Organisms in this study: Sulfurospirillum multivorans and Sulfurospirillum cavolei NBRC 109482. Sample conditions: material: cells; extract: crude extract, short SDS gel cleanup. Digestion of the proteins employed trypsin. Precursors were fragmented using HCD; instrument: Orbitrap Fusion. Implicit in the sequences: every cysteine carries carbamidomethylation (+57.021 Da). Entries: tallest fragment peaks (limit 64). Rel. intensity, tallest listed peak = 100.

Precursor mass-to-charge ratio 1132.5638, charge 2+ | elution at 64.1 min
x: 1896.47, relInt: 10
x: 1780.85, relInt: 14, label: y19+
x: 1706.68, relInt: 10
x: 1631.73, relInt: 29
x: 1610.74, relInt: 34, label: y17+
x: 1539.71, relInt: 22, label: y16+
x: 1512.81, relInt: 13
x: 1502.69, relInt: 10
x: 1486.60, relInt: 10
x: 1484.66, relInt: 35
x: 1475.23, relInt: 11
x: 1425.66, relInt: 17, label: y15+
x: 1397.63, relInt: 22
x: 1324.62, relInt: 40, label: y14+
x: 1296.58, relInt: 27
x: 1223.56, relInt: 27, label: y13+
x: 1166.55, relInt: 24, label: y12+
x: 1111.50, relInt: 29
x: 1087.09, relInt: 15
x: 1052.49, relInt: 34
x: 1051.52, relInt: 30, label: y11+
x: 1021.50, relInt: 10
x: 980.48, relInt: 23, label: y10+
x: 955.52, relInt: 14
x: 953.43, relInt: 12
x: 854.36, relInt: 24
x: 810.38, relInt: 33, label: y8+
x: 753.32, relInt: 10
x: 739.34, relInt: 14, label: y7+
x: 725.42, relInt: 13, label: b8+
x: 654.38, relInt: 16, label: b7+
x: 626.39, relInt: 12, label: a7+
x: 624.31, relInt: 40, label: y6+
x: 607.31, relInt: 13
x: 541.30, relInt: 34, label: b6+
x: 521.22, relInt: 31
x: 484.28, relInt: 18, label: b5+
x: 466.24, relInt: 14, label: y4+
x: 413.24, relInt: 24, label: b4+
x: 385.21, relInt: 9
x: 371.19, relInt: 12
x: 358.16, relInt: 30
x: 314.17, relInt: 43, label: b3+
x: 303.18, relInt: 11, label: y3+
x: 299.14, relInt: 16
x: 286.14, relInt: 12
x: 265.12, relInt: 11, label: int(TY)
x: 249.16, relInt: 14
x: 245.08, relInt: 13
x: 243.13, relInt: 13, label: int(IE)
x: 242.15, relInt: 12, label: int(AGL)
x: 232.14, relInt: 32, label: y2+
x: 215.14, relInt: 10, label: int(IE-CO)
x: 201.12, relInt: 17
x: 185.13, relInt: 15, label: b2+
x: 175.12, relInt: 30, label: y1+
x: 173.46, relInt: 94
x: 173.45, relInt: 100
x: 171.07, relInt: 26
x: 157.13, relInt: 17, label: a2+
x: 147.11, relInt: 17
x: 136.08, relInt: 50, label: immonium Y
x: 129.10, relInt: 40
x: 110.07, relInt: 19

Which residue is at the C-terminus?
Arginine [R].

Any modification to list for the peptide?
Nope.

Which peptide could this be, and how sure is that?
AIEVAGLANTTGDAGIADGTYAGR - 99%

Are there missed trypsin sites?
No missed sites.